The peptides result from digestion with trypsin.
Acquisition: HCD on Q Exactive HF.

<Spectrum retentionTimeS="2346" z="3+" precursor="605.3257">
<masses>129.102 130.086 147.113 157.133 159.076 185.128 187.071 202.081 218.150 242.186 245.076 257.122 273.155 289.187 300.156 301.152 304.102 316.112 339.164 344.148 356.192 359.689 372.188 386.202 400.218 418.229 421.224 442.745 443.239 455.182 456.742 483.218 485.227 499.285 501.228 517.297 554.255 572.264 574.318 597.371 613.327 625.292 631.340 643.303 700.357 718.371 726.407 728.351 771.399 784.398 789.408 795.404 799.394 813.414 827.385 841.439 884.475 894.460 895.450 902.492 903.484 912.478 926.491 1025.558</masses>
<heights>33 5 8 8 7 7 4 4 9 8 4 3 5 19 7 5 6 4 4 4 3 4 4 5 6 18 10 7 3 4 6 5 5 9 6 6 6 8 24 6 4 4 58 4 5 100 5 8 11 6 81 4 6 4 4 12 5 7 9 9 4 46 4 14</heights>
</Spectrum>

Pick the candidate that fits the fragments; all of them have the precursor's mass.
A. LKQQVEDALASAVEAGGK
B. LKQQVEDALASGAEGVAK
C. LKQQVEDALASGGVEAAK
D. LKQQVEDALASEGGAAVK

LKQQVEDALASGGVEAAK, candidate C. Matched b and y fragment ions: 14 for A, 16 for B, 19 for C and 14 for D.

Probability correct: 0.99
Annotated peaks:
129.102 y1-H2O
130.086 y1-NH3
147.113 y1
157.133 int(AL-CO)
159.076 int(AS)
185.128 int(AL)
187.071 int(DA)
202.081 int(SGG)
218.150 y2
242.186 b2
245.076 int(ED)
257.122 int(QQ)
289.187 y3
300.156 int(DAL)
301.152 int(SGGV)
316.112 int(EDA)
356.192 int(QQV)
359.689 y8^2+
386.202 y9-H2O^2+
400.218 y4-H2O
418.229 y4
421.224 b7^2+
442.745 y10-H2O^2+
443.239 y10-NH3^2+
456.742 b8^2+
499.285 y5-H2O
517.297 y5
574.318 y6
597.371 b5
613.327 y7-H2O
631.340 y7
700.357 y8-H2O
718.371 y8
726.407 b6
771.399 y9-H2O
789.408 y9
841.439 b7
884.475 y10-H2O
894.460 b8-H2O
895.450 b8-NH3
902.492 y10
912.478 b8
1025.558 b9